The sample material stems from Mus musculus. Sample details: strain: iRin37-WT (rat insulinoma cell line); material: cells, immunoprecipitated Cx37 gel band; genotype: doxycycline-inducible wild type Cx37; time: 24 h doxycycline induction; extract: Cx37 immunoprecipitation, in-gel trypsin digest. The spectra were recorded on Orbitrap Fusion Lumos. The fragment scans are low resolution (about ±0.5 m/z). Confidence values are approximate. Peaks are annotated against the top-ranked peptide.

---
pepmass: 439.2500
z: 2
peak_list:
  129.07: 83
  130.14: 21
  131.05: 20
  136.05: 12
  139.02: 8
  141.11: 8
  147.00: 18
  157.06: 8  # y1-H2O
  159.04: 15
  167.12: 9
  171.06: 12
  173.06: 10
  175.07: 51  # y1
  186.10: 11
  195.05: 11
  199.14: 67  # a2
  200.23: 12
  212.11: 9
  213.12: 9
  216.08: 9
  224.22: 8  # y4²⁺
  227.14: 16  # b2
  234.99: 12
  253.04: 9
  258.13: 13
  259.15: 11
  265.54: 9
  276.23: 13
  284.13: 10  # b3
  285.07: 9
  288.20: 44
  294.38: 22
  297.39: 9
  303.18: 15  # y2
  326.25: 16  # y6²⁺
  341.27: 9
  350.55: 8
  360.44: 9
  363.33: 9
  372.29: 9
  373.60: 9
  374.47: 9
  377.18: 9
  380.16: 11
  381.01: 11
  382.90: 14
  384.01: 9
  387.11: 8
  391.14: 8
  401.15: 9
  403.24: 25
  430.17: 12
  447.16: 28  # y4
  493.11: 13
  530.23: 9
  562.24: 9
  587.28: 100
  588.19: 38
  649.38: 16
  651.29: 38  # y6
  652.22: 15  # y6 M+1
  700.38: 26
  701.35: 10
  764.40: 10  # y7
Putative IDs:
1) LLGM(ox)SGKR [99%]
Chemical formula: C36H68N12O11S
Bond coverage: 6 of 7
Protein: Nucleophosmin (Npm1, Q61937)
Taxon: Mus musculus
Precursor neutral mass: 876.485 Da
Residues the ladder does not order: S5-G6